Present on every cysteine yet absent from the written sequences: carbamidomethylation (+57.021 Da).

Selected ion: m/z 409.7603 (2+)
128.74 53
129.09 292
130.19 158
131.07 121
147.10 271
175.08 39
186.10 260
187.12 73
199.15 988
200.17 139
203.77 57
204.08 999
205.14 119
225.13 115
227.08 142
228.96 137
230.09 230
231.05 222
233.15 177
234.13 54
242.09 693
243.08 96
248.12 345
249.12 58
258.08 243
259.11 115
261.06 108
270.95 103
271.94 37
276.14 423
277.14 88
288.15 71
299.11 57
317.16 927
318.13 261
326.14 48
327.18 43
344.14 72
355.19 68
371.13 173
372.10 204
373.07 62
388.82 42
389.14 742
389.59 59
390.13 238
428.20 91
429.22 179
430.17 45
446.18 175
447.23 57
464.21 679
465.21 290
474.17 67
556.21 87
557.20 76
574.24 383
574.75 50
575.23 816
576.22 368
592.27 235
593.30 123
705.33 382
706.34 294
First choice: ILQFLGK
Confidence in the match: very strong
Elemental formula: C40H67N9O9 | Explained intensity: 40% | Protein's organism: Trichodesmium erythraeum | Neutral mass: 817.506 Da | Residues whose order the peaks leave open: none
Annotation:
ion	m/z
y1-H2O	129.09
y1	147.10
y2-H2O	186.10
a2	199.15
y2	204.08
b2	227.08
y3-H2O	299.11
y3	317.16
b3	355.19
y4	464.21
y4 iso1	465.21
y5	592.27
y5 iso1	593.30
y6	705.33

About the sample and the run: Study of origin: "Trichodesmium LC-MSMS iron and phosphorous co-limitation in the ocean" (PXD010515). Species of origin: Trichodesmium erythraeum IMS101. Experimental condition: strain: IMS101. The proteins underwent trypsin digestion. Mass spectrometer used: Orbitrap Fusion. Fragment m/z values are accurate only to about 0.5.